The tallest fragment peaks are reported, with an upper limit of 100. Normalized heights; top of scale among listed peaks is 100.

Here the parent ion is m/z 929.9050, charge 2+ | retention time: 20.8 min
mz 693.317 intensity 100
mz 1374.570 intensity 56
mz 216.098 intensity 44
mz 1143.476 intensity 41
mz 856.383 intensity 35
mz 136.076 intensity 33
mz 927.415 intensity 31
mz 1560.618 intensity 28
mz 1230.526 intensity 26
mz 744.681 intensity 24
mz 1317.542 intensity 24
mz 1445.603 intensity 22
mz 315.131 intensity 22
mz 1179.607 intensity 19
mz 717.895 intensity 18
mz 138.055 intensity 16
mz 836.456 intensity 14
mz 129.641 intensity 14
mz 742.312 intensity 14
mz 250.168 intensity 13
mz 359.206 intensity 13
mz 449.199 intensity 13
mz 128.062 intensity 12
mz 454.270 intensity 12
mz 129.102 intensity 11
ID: VAQDAGSSSEAYPFGGC[Carbamidomethyl]R
Estimated confidence: 99%
Formula: C77H115N23O29S | Calculated monoisotopic mass: 1857.7952 Da | Error: +0.1 ppm | Bond coverage: 10 of 17 | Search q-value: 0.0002 | Taxon: Toxoplasma gondii
Assigned peaks:
136.08,imm Y
216.10,AGS internal
315.13,AQD internal
449.20,y4
693.32,y6
856.38,y7
927.42,y8
1143.48,y10
1230.53,y11
1317.54,y12
1374.57,y13
1445.60,y14
1560.62,y15

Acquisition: Species of origin: Toxoplasma gondii RH. Conditions of this sample: strain: RH TIR1; material: tachyzoites grown in human foreskin fibroblasts; genotype: VMP1 auxin-inducible degron, HA-tagged; treatment: no auxin (IAA); time: 48 h post-infection; extract: anti-HA immunoprecipitate. Proteolysis was carried out with trypsin. Tandem mass spectra were obtained on Q Exactive HF by means of HCD fragmentation.